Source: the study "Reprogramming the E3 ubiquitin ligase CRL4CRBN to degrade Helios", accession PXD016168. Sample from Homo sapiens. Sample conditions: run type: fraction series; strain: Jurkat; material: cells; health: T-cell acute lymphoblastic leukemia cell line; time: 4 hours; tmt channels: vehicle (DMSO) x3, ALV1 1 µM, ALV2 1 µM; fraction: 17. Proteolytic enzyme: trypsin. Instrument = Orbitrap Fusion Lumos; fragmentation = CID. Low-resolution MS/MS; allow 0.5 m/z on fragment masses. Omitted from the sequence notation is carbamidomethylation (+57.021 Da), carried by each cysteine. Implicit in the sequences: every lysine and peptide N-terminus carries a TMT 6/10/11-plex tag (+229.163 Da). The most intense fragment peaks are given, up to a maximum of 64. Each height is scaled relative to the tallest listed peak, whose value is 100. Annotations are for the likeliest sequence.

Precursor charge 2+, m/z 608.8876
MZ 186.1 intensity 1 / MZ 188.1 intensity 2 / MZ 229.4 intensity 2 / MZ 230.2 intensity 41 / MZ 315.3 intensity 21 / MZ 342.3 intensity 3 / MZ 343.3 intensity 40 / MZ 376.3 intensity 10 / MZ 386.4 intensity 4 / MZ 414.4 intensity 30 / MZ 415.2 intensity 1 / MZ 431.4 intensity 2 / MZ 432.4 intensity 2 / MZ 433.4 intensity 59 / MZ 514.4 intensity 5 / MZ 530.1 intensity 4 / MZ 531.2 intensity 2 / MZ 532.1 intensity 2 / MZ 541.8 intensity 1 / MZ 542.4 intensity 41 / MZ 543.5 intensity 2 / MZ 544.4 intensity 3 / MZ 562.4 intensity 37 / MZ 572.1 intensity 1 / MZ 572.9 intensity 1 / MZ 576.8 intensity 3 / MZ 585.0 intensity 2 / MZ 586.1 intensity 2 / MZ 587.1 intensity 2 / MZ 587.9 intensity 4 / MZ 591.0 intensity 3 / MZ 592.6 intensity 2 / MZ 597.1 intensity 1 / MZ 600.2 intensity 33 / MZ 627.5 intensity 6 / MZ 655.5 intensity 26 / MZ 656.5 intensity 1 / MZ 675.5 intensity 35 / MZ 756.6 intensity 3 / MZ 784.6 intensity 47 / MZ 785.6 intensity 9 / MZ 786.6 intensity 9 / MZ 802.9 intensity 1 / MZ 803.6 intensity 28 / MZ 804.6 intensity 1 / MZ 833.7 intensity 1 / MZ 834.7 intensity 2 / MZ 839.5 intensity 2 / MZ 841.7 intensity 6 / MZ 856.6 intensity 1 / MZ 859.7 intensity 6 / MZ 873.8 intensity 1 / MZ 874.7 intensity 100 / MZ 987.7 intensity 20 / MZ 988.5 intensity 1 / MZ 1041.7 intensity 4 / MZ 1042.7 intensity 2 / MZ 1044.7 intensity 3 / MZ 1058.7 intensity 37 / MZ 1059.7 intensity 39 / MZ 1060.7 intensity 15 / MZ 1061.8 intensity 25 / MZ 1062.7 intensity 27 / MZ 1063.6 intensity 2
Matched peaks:
| m/z | ion |
|---|---|
| 874.7 | y6 |
| 433.4 | y2 |
| 784.6 | b5 |
| 542.4 | b3 |
| 343.3 | b1 |
| 562.4 | y3 |
| 675.5 | y4 |
| 600.2 | p-H2O^2 |
| 414.4 | b2 |
| 803.6 | y5 |
| 655.5 | b4 |
| 315.3 | a1 |
| 376.3 | y1 |
| 786.6 | y5-NH3 |
| 841.7 | b6 |
| 627.5 | a4 |
| 514.4 | a3 |
| 386.4 | a2 |
| 756.6 | a5 |
| 544.4 | y3-H2O |
| 543.5 | b3 iso1 |
| 656.5 | b4 iso1 |
| 804.6 | y5 iso1 |
| 415.2 | b2 iso1 |
Leading candidate: IAQLEGK - 0.99
Mods: only the fixed ones; Bond coverage: 6 of 6; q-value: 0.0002; Organism: Homo sapiens; Neutral mass: 1215.761 Da